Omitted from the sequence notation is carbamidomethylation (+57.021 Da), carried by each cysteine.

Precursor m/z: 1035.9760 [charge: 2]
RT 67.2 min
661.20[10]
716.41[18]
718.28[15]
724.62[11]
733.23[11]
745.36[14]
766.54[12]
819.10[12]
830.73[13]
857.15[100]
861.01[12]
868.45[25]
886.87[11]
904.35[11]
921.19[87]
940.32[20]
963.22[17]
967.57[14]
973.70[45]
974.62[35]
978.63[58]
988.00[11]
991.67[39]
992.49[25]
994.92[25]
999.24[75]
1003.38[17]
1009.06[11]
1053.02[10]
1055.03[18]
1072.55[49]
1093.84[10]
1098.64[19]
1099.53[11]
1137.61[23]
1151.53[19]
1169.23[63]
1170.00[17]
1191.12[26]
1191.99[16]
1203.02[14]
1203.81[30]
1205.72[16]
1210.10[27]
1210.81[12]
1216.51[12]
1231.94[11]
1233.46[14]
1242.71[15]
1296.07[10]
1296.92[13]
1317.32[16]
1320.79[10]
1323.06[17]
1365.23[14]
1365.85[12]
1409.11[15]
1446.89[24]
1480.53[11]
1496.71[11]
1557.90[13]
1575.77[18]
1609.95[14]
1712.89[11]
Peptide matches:
1. DDKHEQDMVN(-nh3)GIMLSVEK 70%
Peak annotations: 857.15 = y15 2+, 921.19 = y16 2+, 999.24 = b8, 978.63 = y17 2+, 1072.55 = y10, 973.70 = y9, 974.62 = y9 13C, 1203.81 = y11, 868.45 = b7, 1446.89 = y13, 1098.64 = b9, 1575.77 = y14, 1609.95 = b14, 1557.90 = y14-H2O, 1365.85 = b12, 1712.89 = y15, 1099.53 = b9 13C, 1496.71 = b13

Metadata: Source species: Homo sapiens. Digestion: trypsin. Instrument: LTQ Orbitrap Elite, CID. Fragments were measured at unit resolution, so match them within 0.5 m/z.